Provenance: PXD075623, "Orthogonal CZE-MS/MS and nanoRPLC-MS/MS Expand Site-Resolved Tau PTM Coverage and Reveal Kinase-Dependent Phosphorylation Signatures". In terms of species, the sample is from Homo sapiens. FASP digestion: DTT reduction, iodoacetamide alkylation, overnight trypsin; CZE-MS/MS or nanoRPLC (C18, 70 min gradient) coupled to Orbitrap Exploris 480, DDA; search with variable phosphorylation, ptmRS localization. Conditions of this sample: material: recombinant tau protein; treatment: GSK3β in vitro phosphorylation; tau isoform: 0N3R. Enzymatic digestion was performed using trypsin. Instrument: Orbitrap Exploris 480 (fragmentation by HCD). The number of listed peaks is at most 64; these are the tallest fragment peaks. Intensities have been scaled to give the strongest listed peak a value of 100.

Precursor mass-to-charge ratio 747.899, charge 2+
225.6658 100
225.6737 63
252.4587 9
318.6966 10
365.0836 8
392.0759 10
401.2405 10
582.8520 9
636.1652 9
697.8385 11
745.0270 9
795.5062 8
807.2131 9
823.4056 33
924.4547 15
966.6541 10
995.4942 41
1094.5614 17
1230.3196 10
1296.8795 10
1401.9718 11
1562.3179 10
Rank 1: VTTVVATPGQGPDRP
Match confidence: very likely
Modifications: none | Calculated monoisotopic mass: 1493.7838 Da | Source protein: Glycogen synthase kinase-3 beta (GSK3B, P49841) | Location: 37-51 | Peptide ends: one end was not made by the enzyme | Order not shown by the fragments: V1-V4, P8-P15
Fragment matches:
b4	401.2405
y8	823.4056
y9	924.4547
y10	995.4942
y11	1094.5614